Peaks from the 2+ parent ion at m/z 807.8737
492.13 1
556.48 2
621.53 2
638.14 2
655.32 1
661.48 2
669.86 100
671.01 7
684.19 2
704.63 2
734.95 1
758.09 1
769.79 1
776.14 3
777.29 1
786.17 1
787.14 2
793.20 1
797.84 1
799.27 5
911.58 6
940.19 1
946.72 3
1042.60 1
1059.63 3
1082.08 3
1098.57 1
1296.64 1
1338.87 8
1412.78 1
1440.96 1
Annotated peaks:
1338.87  y11
911.58  y7
799.27  p-H2O++
946.72  b8
1059.63  b9
556.48  y4
621.53  y10++
Rank 1: FEPC[+57.0215]GLNQLYAM[+15.9949]R (prob. 0.99)
Share of listed intensity explained: 17%
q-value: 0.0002

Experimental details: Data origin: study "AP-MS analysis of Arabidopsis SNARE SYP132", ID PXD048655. The sample material stems from Arabidopsis thaliana. The sample: material: plasma membrane fraction, GFP-trap co-immunoprecipitate. Digestion was done with trypsin. The instrument was LTQ Orbitrap Elite, and the fragmentation method was CID. Fragment tolerance: 0.5 m/z.